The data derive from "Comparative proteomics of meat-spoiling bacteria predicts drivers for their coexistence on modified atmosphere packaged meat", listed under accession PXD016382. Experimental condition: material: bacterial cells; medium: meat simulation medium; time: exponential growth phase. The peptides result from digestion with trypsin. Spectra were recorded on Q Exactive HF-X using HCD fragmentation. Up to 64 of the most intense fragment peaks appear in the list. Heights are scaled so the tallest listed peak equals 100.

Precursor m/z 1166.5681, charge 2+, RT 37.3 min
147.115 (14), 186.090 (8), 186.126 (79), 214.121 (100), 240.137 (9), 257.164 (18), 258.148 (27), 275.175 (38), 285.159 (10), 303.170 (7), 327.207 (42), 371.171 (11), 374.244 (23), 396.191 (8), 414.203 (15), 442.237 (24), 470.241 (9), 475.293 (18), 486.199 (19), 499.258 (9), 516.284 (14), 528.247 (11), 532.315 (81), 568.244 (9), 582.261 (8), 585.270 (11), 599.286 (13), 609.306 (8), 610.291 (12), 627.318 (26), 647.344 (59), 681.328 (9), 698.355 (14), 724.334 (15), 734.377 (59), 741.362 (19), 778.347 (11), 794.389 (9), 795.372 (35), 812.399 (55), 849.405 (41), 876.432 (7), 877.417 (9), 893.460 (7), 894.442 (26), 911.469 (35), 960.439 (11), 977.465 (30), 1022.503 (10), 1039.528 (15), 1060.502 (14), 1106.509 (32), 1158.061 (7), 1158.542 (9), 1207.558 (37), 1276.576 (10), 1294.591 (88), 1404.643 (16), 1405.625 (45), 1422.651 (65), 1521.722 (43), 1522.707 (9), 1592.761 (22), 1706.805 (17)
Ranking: {"NVLDGQNAVQSTEQDSNGTVQK": "near certain"}
Mods: none
Molecular formula: C93H154N30O40
Monoisotopic mass: 2331.0939 Da
Mass error: +11.9 ppm
Intensity explained: 52%
Backbone bonds with an ion: 14 of 21
Neutral mass: 2331.122 Da
Order not fixed by the main ion series: N1-V2, S11-N17
Labelled peaks:
147.115 14 y(1)
186.090 8 internal GQ
186.126 79 a(2)
214.121 100 b(2)
240.137 9 ?
257.164 18 y(2)-H2O
258.148 27 y(2)-NH3
275.175 38 y(2)
285.159 10 internal NAV
303.170 7 ?
327.207 42 b(3)
371.171 11 internal GQNA
374.244 23 y(3)
396.191 8 ?
414.203 15 internal LDGQ
442.237 24 b(4)
470.241 9 ?
475.293 18 y(4)
486.199 19 ?
499.258 9 b(5)
516.284 14 ?
528.247 11 ?
532.315 81 y(5)
568.244 9 ?
582.261 8 ?
585.270 11 ?
599.286 13 ?
609.306 8 b(6)-H2O
610.291 12 b(6)-NH3
627.318 26 b(6)
647.344 59 ?
681.328 9 ?
698.355 14 ?
724.334 15 b(7)-NH3
734.377 59 ?
741.362 19 b(7)
778.347 11 ?
794.389 9 b(8)-H2O
795.372 35 b(8)-NH3
812.399 55 b(8)
849.405 41 ?
876.432 7 ?
877.417 9 ?
893.460 7 b(9)-H2O
894.442 26 b(9)-NH3
911.469 35 b(9)
960.439 11 ?
977.465 30 ?
1022.503 10 b(10)-NH3
1039.528 15 b(10)
1060.502 14 ?
1106.509 32 ?
1158.061 7 p-NH3^2
1158.542 9 ?
1207.558 37 ?
1276.576 10 y(12)-NH3
1294.591 88 ?
1404.643 16 y(13)-NH3
1405.625 45 ?
1422.651 65 ?
1521.722 43 ?
1522.707 9 ?
1592.761 22 ?
1706.805 17 ?